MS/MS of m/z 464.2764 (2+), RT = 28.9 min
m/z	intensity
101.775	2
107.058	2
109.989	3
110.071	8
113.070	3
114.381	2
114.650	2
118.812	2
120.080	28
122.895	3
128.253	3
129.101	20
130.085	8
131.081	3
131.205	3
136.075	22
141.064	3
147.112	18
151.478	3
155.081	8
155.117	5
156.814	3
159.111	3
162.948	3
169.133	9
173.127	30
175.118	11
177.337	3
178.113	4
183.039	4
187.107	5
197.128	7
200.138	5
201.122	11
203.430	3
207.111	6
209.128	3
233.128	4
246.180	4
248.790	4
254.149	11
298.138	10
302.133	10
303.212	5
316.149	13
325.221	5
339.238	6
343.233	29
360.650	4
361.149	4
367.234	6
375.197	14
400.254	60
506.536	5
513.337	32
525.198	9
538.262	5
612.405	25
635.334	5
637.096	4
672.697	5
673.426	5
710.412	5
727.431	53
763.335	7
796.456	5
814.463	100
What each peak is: 147.11 -> y1 | 246.18 -> y2 | 343.23 -> y3 | 400.25 -> y4 | 513.34 -> y5 | 612.41 -> y6 | 727.43 -> y7 | 814.46 -> y8 | 201.12 -> b2 | 316.15 -> b3 | 129.10 -> y1-18 | 130.09 -> y1-17 | 325.22 -> y3-18 | 710.41 -> y7-17 | 796.46 -> y8-18 | 298.14 -> b3-18 | 173.13 -> a2 | 155.08 -> internal GP | 169.13 -> internal PV-28 | 197.13 -> internal PV | 254.15 -> internal GPV | 302.13 -> internal SDV | 367.23 -> internal VLGP
Peptide: ISDVLGPVK 0.99
Monoisotopic mass: 926.5437 Da; Precursor mass error: -5.9 ppm; Explained intensity: 67%; Bonds covered: 8 of 8; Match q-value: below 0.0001; Source protein: Peptidase family M20 (Fjoh_3428, A5FEC0); Residues: 215-223; Order taken from the database: none

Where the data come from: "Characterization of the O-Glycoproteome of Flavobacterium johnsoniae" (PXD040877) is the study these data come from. This one is from Flavobacterium johnsoniae UW101. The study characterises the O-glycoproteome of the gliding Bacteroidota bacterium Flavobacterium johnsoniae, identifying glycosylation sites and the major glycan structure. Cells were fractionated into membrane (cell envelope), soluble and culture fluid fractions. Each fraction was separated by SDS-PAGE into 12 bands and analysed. Recorded for this sample: strain: UW101; material: soluble fraction; extract: SDS-PAGE gel bands, trypsin digest. For digestion, trypsin was used. Instrument for these spectra: Orbitrap Fusion Lumos.